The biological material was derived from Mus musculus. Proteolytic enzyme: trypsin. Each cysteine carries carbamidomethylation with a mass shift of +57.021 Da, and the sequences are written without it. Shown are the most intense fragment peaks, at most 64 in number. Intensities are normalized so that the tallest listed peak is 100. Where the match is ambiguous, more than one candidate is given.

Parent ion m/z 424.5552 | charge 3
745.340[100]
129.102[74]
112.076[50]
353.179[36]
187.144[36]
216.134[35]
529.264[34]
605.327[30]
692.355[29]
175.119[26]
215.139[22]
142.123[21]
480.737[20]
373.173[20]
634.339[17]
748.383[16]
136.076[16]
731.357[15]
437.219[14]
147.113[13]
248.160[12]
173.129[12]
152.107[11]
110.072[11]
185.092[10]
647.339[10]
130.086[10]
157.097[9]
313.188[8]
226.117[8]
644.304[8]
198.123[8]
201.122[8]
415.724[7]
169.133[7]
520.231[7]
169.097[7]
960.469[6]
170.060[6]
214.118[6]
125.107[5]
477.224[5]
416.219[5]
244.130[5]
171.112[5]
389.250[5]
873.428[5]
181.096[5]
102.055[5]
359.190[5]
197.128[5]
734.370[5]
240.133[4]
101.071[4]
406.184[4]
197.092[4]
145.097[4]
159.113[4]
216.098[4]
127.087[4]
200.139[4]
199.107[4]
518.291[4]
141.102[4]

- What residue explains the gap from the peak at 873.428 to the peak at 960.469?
  The gap is 87.041, which matches serine (S), residue mass 87.032.

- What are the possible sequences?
  LTPSKPQNCAR
Estimated probability: 0.99

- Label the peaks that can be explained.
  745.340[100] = y6
129.102[74] = unknown
112.076[50] = unknown
353.179[36] = y9+++
187.144[36] = a2
216.134[35] = unknown
529.264[34] = y9++
605.327[30] = unknown
692.355[29] = unknown
175.119[26] = y1
215.139[22] = b2
142.123[21] = unknown
480.737[20] = y8++
373.173[20] = y6++
634.339[17] = unknown
748.383[16] = unknown
136.076[16] = unknown
731.357[15] = unknown
437.219[14] = y7++
147.113[13] = unknown
248.160[12] = unknown
173.129[12] = unknown
152.107[11] = unknown
110.072[11] = unknown
185.092[10] = unknown
647.339[10] = unknown
130.086[10] = unknown
157.097[9] = unknown
313.188[8] = PSK internal
226.117[8] = unknown
644.304[8] = unknown
198.123[8] = unknown
201.122[8] = unknown
415.724[7] = unknown
169.133[7] = unknown
520.231[7] = y4
169.097[7] = unknown
960.469[6] = y8
170.060[6] = unknown
214.118[6] = unknown
125.107[5] = unknown
477.224[5] = unknown
416.219[5] = unknown
244.130[5] = unknown
171.112[5] = unknown
389.250[5] = unknown
873.428[5] = y7
181.096[5] = unknown
102.055[5] = unknown
359.190[5] = unknown
197.128[5] = b2-H2O
734.370[5] = unknown
240.133[4] = unknown
101.071[4] = Imm-Q
406.184[4] = y3
197.092[4] = unknown
145.097[4] = unknown
159.113[4] = unknown
216.098[4] = unknown
127.087[4] = unknown
200.139[4] = unknown
199.107[4] = unknown
518.291[4] = unknown
141.102[4] = unknown